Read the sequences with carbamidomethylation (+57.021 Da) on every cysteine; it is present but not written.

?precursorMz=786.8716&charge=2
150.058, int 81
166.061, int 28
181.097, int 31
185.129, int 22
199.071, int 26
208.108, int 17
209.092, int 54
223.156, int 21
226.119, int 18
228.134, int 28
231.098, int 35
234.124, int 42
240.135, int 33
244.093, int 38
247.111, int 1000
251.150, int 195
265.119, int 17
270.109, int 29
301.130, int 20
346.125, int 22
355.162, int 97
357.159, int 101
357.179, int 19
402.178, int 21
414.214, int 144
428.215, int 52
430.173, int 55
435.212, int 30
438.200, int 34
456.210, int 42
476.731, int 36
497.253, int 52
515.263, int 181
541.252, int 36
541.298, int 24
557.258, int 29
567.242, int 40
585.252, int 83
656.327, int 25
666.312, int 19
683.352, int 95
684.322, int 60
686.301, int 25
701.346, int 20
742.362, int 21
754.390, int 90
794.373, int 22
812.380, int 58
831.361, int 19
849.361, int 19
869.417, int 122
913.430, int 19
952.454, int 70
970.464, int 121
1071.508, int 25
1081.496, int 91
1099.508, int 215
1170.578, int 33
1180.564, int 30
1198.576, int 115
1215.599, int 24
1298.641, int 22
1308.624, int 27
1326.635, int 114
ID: LHYTPAADTEVQPM
Posterior probability: 99%
Molecular formula: C69H105N17O23S; Error: -0.2 ppm; Share of listed intensity explained: 80%; Bonds covered: 11 of 13; Protein match: 26S proteasome non-ATPase regulatory subunit 3 (rpn-3, Q04908); Cleavage: one end was not made by the enzyme
What each peak is: 150.058 is y_1; 223.156 is a_2; 226.119 is int QP; 228.134 is int VQ; 231.098 is int TE; 240.135 is int PAA; 247.111 is y_2; 251.150 is b_2; 265.119 is int YT; 301.130 is int HY; 346.125 is int DTE; 355.162 is int PAAD; 357.159 is y_3-H2O; 357.179 is int EVQ; 402.178 is int HYT; 414.214 is b_3; 435.212 is b_8²⁺; 456.210 is int PAADT; 476.731 is b_9-H2O²⁺; 497.253 is b_4-H2O; 515.263 is b_4; 541.252 is b_10-H2O²⁺; 585.252 is int PAADTE; 683.352 is b_6; 754.390 is b_7; 869.417 is b_8; 952.454 is b_9-H2O; 970.464 is b_9; 1071.508 is a_10; 1081.496 is b_10-H2O; 1099.508 is b_10; 1170.578 is a_11; 1180.564 is b_11-H2O; 1198.576 is b_11; 1298.641 is a_12; 1308.624 is b_12-H2O; 1326.635 is b_12

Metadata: organism=Caenorhabditis elegans. Sample details: strain: syp-4::ha(ie29); gfp::cosa-1(meIs8); genotype: HA-tagged SYP-4, GFP-tagged COSA-1; material: meiotic nuclei from germline; time: young adult (48 hours after L1); medium: peptone-enriched nematode growth medium with E. coli OP50; treatment: bait: anti-HA antibody (SYP-4::HA); extract: anti-HA immunoprecipitation, in-gel digestion. The proteins underwent chymotrypsin digestion.